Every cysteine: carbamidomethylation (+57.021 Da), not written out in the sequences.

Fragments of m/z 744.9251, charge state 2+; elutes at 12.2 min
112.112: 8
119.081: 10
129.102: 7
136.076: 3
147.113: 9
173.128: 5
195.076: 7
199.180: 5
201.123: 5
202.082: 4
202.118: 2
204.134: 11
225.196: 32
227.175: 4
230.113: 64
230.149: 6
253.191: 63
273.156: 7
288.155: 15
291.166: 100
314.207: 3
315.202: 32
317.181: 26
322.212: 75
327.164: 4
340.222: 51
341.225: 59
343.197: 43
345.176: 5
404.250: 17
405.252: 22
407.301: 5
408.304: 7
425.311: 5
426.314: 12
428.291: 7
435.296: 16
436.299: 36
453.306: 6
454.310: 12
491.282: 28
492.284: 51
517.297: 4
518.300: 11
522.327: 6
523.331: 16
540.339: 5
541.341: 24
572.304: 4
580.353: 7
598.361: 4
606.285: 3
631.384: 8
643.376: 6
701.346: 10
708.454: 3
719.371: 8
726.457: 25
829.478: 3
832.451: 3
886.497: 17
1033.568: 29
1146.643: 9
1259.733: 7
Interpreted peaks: 147.113 = y1+; 315.202 = y3+; 428.291 = y4+; 643.376 = y6+; 829.478 = y8+; 886.497 = y9+; 1033.568 = y10+; 1146.643 = y11+; 1259.733 = y12+; 230.113 = b2+; 343.197 = b3+; 129.102 = y1-H2O+; 201.123 = y2-NH3+; 202.118 = a2+; 288.155 = internal SVT; 345.176 = internal GSVT
Putative peptide: TQLIFGSVTNIPAK
Probability: 0.99
Modified residues: none
Error: +0.6 ppm
Matched intensity: 23%
Backbone bonds with an ion: 9 of 13
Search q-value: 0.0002
Order not shown by the fragments: T1-Q2, S7-V8, T9-N10, P12-A13

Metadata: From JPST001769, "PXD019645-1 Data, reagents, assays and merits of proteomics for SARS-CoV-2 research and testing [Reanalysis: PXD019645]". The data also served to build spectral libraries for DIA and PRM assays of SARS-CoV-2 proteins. Cleavage enzyme: trypsin. Instrument used: Orbitrap Fusion Lumos.